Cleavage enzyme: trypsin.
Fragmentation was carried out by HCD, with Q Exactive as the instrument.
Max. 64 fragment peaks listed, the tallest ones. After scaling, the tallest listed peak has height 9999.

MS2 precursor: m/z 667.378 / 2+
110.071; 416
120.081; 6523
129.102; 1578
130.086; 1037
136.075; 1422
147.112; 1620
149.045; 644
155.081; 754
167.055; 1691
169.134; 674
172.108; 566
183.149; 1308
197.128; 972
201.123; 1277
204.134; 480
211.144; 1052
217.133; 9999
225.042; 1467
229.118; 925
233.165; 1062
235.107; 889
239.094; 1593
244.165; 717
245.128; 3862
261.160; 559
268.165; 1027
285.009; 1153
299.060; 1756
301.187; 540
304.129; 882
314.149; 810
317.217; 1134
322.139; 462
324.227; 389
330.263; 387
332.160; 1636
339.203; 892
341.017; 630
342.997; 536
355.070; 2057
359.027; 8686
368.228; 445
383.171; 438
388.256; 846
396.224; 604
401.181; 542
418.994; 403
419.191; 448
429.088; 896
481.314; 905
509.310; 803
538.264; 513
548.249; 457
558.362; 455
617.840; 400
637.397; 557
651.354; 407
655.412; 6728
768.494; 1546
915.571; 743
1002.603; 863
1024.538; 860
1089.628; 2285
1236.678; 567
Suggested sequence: PFSSFLPGLAGLK 99%
Modified residues: none; Elemental formula: C65H100N14O16; Theoretical neutral mass: 1332.7442 Da; Cleavages seen: 9 of 12; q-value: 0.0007; Measured neutral mass: 1332.741 Da
Identified fragments:
y1 147.112
y3 317.217
y4 388.256
y6 558.362
y7 655.412
y8 768.494
y9 915.571
y10 1002.603
y11 1089.628
b2 245.128
b3 332.160
b4 419.191
y1-H2O 129.102
y1-NH3 130.086
b3-H2O 314.149
b4-H2O 401.181
b5-H2O 548.249
a2 217.133
PG internal 155.081
LP-CO internal 183.149
LP internal 211.144
FL-CO internal 233.165
FS internal 235.107
FL internal 261.160
LPG internal 268.165
FSS-H2O internal 304.129
FSS internal 322.139
PGLA internal 339.203
PGLAG internal 396.224
PGLAGL internal 509.310
Imm-F 120.081